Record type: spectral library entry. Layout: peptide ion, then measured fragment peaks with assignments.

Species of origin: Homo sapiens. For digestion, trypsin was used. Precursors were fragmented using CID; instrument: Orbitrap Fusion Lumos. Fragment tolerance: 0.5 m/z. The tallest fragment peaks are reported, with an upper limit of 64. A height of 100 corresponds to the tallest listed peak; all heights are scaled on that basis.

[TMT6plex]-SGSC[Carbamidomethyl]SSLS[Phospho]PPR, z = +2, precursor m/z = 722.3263
230.2, 5%; 317.2, 3% [b1];
329.3, 3%; 349.2, 4%;
369.3, 34% [y3]; 386.3, 5%;
438.1, 3% [y4-98]; 517.2, 4%;
518.3, 8% [y4-18]; 523.7, 11%;
528.7, 3%; 551.3, 4% [y5-98];
561.2, 3%; 580.2, 4%;
589.2, 9%; 595.0, 4%;
607.2, 3%; 621.1, 8% [b4];
624.2, 18%; 627.8, 7%;
634.7, 4%; 638.4, 4% [y6-98];
643.4, 4%; 649.2, 6% [y5];
650.5, 4%; 651.4, 6%;
652.5, 9%; 655.4, 5%;
656.8, 11%; 658.3, 9%;
664.4, 43%; 678.4, 5%;
682.3, 5%; 683.2, 12%;
683.9, 14%; 689.6, 91%;
690.7, 5%; 692.3, 3%;
693.1, 6%; 693.8, 6%;
695.5, 5%; 697.8, 19%;
699.0, 5%; 700.2, 12%;
701.1, 7%; 702.7, 5%;
704.3, 17%; 705.1, 3%;
705.8, 4%; 708.2, 7% [b5];
710.5, 7%; 713.4, 35% [precursor-18^2+];
725.4, 4% [y7-98]; 731.0, 100%;
795.3, 8% [b6]; 908.3, 4% [b7];
977.4, 67% [b8-98]; 1029.3, 7% [y10-98];
1074.5, 3% [b9-98]; 1116.5, 8%;
1188.4, 11%; 1189.4, 5%;
1190.5, 12%; 1191.5, 11%
Conf.: very high